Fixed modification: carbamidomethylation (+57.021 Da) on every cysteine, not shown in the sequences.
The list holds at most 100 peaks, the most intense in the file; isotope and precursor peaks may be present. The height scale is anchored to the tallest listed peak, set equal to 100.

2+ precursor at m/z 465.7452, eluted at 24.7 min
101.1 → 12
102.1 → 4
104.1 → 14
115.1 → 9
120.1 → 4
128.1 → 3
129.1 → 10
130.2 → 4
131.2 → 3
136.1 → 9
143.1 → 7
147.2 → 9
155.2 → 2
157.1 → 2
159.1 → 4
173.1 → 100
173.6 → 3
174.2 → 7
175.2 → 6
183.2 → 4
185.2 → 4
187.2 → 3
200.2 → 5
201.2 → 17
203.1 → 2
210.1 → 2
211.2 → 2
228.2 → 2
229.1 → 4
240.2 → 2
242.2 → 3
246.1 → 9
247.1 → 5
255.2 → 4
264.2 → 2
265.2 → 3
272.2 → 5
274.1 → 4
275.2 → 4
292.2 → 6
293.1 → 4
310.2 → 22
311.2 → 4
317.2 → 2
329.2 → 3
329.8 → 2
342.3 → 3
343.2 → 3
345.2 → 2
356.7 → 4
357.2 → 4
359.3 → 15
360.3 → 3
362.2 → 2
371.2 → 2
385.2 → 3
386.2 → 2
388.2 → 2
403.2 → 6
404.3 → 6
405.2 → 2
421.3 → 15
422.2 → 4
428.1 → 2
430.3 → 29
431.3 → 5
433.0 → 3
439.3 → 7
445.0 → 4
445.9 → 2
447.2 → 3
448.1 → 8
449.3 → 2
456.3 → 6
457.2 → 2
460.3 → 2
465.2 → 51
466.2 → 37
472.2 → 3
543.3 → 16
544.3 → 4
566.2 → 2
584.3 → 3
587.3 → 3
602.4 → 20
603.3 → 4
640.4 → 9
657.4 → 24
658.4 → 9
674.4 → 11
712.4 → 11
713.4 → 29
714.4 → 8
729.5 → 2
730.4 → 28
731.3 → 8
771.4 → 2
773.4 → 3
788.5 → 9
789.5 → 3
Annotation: 175.2 -> y1 +R; 272.2 -> y2 +P; 359.3 -> y3 +S; 430.3 -> y4 +A; 543.3 -> y5 +L; 657.4 -> y6 +N; 788.5 -> y7 +M; 143.1 -> b2 +AA; 274.1 -> b3 +M; 388.2 -> b4 +N; 255.2 -> y2-NH3; 640.4 -> y6-NH3; 771.4 -> y7-NH3; 421.3 -> y8-H2O²⁺; 371.2 -> b4-NH3; 115.1 -> a2; 246.1 -> a3; 104.1 -> Imm-M; 360.3 -> y3+i; 431.3 -> y4+i; 544.3 -> y5+i; 658.4 -> y6+i; 789.5 -> y7+i
Candidates, best first:
1. AAMNLASPR [secure]
PTMs: none
Molecular formula: C38H67N13O12S
Calculated mass: 929.4753 Da
Share of listed intensity explained: 26%
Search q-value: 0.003
Protein match: Serine/arginine repetitive matrix protein 2 (Srrm2, Q8BTI8)
Protein positions: 2218-2226
Protein's organism: Mus musculus
Neutral mass: 929.476 Da
Residues the ladder does not order: none

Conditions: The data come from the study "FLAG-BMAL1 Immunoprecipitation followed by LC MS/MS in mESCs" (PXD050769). Taxon: Mus musculus. Recorded for this sample: strain: embryonic stem cells; material: nuclear extract; genotype: FLAG-BMAL1 expressing; treatment: anti-FLAG immunoprecipitation; extract: anti-FLAG pull-down, on-bead tryptic digest. Protease: trypsin. Instrument: LTQ Orbitrap; fragmentation: HCD. Fragment masses are of low resolution, good to about 0.5 m/z.